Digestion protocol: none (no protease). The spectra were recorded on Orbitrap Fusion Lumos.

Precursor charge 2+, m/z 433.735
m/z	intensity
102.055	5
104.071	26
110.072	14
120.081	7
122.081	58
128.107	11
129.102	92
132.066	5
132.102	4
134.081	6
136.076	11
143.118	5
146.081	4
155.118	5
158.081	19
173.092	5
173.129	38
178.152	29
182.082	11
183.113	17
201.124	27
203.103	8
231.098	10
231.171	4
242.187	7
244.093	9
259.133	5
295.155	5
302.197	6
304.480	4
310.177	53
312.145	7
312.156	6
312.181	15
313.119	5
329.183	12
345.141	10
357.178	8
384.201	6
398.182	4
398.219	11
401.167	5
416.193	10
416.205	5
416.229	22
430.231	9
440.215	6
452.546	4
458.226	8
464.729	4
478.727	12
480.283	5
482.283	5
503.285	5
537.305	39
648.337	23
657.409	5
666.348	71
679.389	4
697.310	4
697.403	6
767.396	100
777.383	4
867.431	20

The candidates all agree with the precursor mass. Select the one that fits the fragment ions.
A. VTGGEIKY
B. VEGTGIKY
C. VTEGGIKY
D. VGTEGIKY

C fits best. For the b and y ions, the match counts are 6 for A, 5 for B, 8 for C and 5 for D.

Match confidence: 99%
Peak labels:
- 182.082: y1
- 310.177: y2
- 480.283: y4
- 537.305: y5
- 666.348: y6
- 767.396: y7
- 384.201: y7^2+
- 201.124: b2
- 648.337: y6-H2O
- 183.113: b2-H2O
- 312.156: b3-H2O
- 173.129: a2
- 203.103: internal TE-CO
- 231.098: internal TE
- 242.187: internal IK
- 244.093: internal EGG
- 345.141: internal TEGG
- 357.178: internal EGGI
- 102.055: imm E
- 136.076: imm Y